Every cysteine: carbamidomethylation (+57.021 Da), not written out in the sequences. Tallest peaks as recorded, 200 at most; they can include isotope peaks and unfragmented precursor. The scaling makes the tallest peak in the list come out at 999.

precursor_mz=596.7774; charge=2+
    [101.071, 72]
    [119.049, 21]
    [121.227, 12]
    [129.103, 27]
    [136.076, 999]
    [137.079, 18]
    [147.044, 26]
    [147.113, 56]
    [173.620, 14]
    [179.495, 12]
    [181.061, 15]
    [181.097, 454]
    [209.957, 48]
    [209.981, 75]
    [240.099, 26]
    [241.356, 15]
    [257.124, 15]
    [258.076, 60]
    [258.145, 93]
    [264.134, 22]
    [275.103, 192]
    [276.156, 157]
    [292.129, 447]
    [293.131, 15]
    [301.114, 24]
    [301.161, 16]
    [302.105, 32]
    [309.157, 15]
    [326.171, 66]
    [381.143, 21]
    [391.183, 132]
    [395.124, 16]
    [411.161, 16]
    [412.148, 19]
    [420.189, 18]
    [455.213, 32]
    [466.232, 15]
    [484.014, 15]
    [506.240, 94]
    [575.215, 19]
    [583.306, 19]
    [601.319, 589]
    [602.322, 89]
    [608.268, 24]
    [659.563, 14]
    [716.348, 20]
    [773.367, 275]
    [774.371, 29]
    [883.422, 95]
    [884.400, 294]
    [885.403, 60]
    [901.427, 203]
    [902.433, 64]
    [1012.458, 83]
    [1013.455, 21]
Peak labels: 101.071 imm. Q; 129.103 y1-H2O; 136.076 imm. Y; 137.079 imm. Y M+1; 147.113 y1; 257.124 QQ internal; 258.145 y2-H2O; 264.134 a2; 275.103 b2-NH3; 276.156 y2; 292.129 b2; 293.131 b2 M+1; 301.114 QGD internal; 301.161 y5^2; 326.171 DPL internal; 391.183 y3; 420.189 b3; 455.213 PLDE internal; 506.240 y9-H2O^2; 575.215 b5-NH3; 583.306 y5-H2O; 601.319 y5; 602.322 y5 M+1; 716.348 y6; 773.367 y7; 774.371 y7 M+1; 883.422 y8-H2O; 884.400 y8-NH3; 885.403 y8-NH3 M+1; 901.427 y8; 902.433 y8 M+1; 1012.458 y9-NH3; 1013.455 y9-NH3 M+1
Leading candidate: YQQGDPLDEK (99%)
Mods: none
Mass error: -0.4 ppm
Cleavages seen: 7 of 9
Source protein: Succinate-semialdehyde dehydrogenase (BSQ49_09755, A0A3Q8CAE4)
Location: 291-300
Organism: Liquorilactobacillus hordei
Neutral mass: 1191.540 Da
Residues whose order the peaks leave open: Y1-Q2, P6-L7

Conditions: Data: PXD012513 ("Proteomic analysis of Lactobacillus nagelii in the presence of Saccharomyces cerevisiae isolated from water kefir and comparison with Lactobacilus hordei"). Sample details: organism: Liquorilactobacillus hordei; strain: TMW 1.1822; material: whole culture cells; treatment: none (single culture); time: 10 hour; medium: water kefir medium. Protease: trypsin. Mass spectrometer Q Exactive HF, fragmentation HCD.